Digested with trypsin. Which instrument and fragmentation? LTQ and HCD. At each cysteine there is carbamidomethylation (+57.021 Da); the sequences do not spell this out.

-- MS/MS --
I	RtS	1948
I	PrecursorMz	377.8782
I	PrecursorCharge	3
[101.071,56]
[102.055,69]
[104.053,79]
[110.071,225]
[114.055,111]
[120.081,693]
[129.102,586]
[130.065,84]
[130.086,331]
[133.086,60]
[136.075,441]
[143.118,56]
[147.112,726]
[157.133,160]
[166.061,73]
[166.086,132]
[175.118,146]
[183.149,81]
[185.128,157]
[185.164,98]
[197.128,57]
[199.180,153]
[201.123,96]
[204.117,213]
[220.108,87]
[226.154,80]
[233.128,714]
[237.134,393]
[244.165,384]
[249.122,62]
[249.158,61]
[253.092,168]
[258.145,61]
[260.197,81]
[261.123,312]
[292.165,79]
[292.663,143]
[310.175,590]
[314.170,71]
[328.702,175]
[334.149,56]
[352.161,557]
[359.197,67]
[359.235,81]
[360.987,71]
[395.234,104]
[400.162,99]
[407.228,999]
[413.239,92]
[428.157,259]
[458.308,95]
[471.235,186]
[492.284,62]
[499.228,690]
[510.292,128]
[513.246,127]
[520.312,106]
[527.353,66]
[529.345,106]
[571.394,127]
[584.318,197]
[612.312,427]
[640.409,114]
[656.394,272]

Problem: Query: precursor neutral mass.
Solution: Applying (m/z − 1.00728) × 3 yields 1130.613 Da.

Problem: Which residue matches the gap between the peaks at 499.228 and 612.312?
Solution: A residue mass of 113.084, that of leucine or isoleucine (L/I), matches the observed gap of 113.084.

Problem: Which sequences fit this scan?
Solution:
- VHDFIIPYK	firm

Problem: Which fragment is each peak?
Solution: 110.071 -> Imm-H, 120.081 -> Imm-F, 129.102 -> y(1)-H2O, 130.086 -> y(1)-NH3, 136.075 -> Imm-Y, 147.112 -> y(1), 204.117 -> y(3)^2, 233.128 -> int. PY-CO, 237.134 -> b(2), 253.092 -> int. HD, 261.123 -> int. PY, 292.165 -> y(2)-H2O, 310.175 -> y(2), 334.149 -> b(3)-H2O, 352.161 -> b(3), 400.162 -> int. HDF, 407.228 -> y(3), 471.235 -> a(4), 499.228 -> b(4), 513.246 -> int. HDFI, 520.312 -> y(4), 584.318 -> a(5), 612.312 -> b(5)

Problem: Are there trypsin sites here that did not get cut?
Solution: No site was missed.

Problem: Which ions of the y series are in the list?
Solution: y1, y2, y3 and y4.